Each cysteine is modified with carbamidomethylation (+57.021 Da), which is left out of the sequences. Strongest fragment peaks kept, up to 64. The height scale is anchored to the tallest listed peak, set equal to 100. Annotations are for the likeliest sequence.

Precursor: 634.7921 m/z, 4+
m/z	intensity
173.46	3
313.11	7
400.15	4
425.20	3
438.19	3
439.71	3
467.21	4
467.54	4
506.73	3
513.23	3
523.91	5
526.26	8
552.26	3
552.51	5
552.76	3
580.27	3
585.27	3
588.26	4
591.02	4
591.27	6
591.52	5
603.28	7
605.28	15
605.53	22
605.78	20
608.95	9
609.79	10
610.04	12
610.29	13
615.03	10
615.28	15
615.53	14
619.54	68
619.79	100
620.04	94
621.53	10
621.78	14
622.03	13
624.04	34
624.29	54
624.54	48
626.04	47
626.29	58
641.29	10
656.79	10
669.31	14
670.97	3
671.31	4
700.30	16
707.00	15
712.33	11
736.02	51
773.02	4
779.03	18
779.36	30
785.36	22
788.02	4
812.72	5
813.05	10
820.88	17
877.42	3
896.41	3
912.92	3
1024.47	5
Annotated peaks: y4 = 526.26, y5 +D = 641.29, y6 +A = 712.33, y8 2+ +YH = 506.73, y9 2+ +Y = 588.26, y10 2+ +H = 656.79, y10 3+ = 438.19, y11 2+ +S = 700.30, y11 3+ = 467.21, y13 2+ +GL = 785.36, y13 3+ = 523.91, y14 2+ +A = 820.88, y15 2+ +L = 877.42, y17 3+ +DH = 669.31, y18 3+ +L = 707.00, y19 3+ +S = 736.02, y19 4+ = 552.26, y20 3+ +E = 779.03, y21 3+ +T = 812.72, y21 4+ = 609.79, b8 = 896.41, b10 +AG = 1024.47, b16 2+ = 912.92, b16 3+ = 608.95, b18 3+ +AD = 670.97, b21 3+ +TSY = 788.02, b3-H2O = 313.11, b4-H2O = 400.15, b5-H2O = 513.23, b8-H2O 2+ = 439.71, y11 3+ iso1 = 467.54, y19 4+ iso1 = 552.51, y19 4+ iso2 = 552.76, y21 4+ iso1 = 610.04, y21 4+ iso2 = 610.29, b18 3+ iso1 = 671.31, y20 3+ iso1 = 779.36, y21 3+ iso1 = 813.05
Candidate: (carb)-GTESLDHLAGLSHYYHADTSYR (50%)

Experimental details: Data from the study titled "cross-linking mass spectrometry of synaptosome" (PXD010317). Sample from Mus musculus. The sample: run type: fraction series; strain: C57BL/6; material: hippocampus; extract: synaptosome fraction; treatment: DSSO cross-linking; fraction: SCX fraction 18. For digestion, trypsin was used. Spectra were recorded on LTQ Orbitrap Elite using CID fragmentation.